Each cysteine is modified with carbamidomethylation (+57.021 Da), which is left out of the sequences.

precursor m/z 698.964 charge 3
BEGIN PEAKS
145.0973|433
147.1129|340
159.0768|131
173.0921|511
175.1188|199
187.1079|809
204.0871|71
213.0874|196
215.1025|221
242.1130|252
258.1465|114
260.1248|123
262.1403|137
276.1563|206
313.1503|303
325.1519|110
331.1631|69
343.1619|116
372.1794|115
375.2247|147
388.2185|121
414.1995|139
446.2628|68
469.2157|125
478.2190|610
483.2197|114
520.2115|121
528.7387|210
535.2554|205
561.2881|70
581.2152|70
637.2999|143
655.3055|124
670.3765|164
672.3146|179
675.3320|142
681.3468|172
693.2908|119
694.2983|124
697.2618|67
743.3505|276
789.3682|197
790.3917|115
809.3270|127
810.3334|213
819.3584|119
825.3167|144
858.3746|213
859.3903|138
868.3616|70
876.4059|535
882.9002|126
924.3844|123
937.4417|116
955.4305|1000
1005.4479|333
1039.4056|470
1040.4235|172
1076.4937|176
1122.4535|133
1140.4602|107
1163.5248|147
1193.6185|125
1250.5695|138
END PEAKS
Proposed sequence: DVQDHNTNDTPDAHCIDK
Confidence: 99%
Chemical formula: C83H127N27O35S
Matched intensity: 51%
Backbone bonds with an ion: 14 of 17
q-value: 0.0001
From protein: Uncharacterized protein (GL50803_00102022, A8B9J0)
Protein's organism: Giardia intestinalis
Precursor neutral mass: 2093.870 Da
Residues the ladder does not order: D1-V2, H5-T7
Labelled peaks:
955.4305	y8
187.1079	a2
478.2190	y8^2
1039.4056	b9
147.1129	y1
743.3505	y6
215.1025	b2
858.3746	y7
810.3334	b7
528.7387	y9^2
535.2554	y4
213.0874	int(PD)
672.3146	y5
375.2247	y3
262.1403	y2
1122.4535	b10-H2O
469.2157	y8-H2O^2
694.2983	int(PDAHCI)
924.3844	b8
520.2115	b9^2
819.3584	y14^2
693.2908	parent-NH3^3
343.1619	b3
372.1794	y6^2
325.1519	b3-H2O
1140.4602	b10
581.2152	int(PDAHC)
868.3616	y15-NH3^2

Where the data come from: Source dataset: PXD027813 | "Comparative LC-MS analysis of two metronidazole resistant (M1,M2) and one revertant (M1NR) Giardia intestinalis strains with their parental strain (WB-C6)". Sample organism: Giardia lamblia ATCC 50803. Experimental condition: material: trophozoite cells; medium: TYI-S-33; strain: WB-C6; genotype: parental, metronidazole sensitive. The sample was digested using trypsin. The instrument in this experiment was Q Exactive Plus; ions were fragmented by HCD.